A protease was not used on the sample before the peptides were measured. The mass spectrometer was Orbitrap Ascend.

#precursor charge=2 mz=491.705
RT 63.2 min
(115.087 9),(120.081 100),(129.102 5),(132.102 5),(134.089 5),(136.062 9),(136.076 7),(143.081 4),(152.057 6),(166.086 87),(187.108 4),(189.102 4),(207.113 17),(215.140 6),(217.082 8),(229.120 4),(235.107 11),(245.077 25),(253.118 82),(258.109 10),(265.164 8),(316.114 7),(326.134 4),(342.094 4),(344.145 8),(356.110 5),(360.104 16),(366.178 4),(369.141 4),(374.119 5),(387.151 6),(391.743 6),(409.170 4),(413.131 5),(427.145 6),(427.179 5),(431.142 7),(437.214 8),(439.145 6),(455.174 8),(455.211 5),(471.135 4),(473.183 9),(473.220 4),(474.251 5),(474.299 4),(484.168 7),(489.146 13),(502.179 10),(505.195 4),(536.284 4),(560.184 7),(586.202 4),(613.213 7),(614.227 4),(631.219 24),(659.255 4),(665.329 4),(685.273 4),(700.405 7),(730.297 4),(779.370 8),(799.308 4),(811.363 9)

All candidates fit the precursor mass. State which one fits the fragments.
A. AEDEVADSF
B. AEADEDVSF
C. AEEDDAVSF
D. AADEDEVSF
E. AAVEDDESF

D, that is, AADEDEVSF.

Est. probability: 99%
Marked peaks:
ion	m/z
y1	166.086
y2	253.118
b2	143.081
b3	258.109
b4	387.151
b5	502.179
b6	631.219
y2-H2O	235.107
b4-H2O	369.141
b5-H2O	484.168
b6-H2O	613.213
b8-H2O	799.308
a2	115.087
internal VS	187.108
internal DE-CO	217.082
internal EV	229.120
internal DE	245.077
internal ADE	316.114
internal DEV-H2O	326.134
internal DED-H2O	342.094
internal DEV	344.145
internal EDE-H2O	356.110
internal DED	360.104
internal EDE	374.119
internal ADED	431.142
internal DEDE	489.146
imm(F)	120.081